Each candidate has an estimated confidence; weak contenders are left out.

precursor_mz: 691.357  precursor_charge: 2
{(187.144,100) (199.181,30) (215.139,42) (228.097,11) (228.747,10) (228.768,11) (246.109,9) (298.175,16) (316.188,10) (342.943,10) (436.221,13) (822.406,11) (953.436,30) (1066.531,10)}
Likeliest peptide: TLTIMDTGIGMTK
Conf.: 0.90
Molecular formula: C58H104N14O20S2
Theoretical neutral mass: 1380.6993 Da
Bond coverage: 5 of 12
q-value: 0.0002
Protein's organism: Caenorhabditis elegans
Observed mass: 1380.699 Da
Peaks accounted for:
  187.144 a2
  215.139 b2
  953.436 y9
  298.175 b3-18
  436.221 y4
  822.406 y8
  316.188 b3
  1066.531 y10

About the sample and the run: The sample derives from Caenorhabditis elegans. Experimental condition: material: whole animals, neuronal proteins labelled by TurboID; genotype: pkc-1(nj3) loss of function; pan-neuronal TurboID; time: young adult; extract: streptavidin-enriched proteins, total peptides. Digested with trypsin. The peptide ions were fragmented by HCD; the mass spectrometer was Q Exactive HF.